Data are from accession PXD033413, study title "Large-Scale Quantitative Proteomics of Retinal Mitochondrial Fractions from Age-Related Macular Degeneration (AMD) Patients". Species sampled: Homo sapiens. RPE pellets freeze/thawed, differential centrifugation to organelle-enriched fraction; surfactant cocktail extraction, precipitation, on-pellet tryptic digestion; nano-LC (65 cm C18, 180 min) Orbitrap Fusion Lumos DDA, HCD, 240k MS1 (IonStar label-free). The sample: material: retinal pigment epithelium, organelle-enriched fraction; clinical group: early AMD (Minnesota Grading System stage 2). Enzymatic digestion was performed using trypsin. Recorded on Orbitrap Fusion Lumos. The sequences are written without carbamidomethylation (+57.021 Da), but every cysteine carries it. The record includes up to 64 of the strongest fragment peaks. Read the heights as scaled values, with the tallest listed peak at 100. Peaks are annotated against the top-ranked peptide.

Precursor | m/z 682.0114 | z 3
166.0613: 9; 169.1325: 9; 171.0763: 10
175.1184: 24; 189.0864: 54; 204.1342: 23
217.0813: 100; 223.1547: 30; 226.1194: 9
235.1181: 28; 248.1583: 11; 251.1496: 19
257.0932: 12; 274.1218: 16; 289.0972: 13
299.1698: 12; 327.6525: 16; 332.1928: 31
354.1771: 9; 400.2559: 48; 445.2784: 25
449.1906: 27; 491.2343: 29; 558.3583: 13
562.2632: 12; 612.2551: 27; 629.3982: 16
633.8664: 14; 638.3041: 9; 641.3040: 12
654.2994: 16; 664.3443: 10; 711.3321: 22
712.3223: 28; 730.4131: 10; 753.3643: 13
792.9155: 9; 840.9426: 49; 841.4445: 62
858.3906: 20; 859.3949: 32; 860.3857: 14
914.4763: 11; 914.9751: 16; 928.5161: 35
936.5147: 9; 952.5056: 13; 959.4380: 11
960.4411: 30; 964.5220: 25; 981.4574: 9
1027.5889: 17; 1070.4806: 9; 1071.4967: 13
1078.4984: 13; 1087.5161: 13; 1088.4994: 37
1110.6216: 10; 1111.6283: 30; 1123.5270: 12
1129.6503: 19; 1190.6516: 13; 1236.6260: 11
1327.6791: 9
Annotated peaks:
| m/z | ion |
|---|---|
| 332.1928 | y3 |
| 445.2784 | y4 |
| 558.3583 | y5 |
| 629.3982 | y6 |
| 928.5161 | y10 |
| 1027.5889 | y11 |
| 1190.6516 | y12 |
| 840.9426 | y17^2+ |
| 914.4763 | y18^2+ |
| 217.0813 | b2 |
| 189.0864 | a2 |
| 226.1194 | PGA internal |
| 299.1698 | IGQ internal |
| 354.1771 | PGAQ internal |
| 491.2343 | PGAQH internal |
| 654.2994 | PGAQHY internal |
| 841.4445 | y17^2+ isotope |
| 914.9751 | y18^2+ isotope |
Hits:
1. SEFPGAQHYVGGNAALIGQK, probable, 90%
PTMs: none
Molecular formula: C91H138N26O28
Theoretical neutral mass: 2043.0174 Da
Intensity explained: 39%
Cleavages seen: 9 of 19
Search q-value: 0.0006
Neutral mass: 2043.012 Da
Cleavage: one end was not made by the enzyme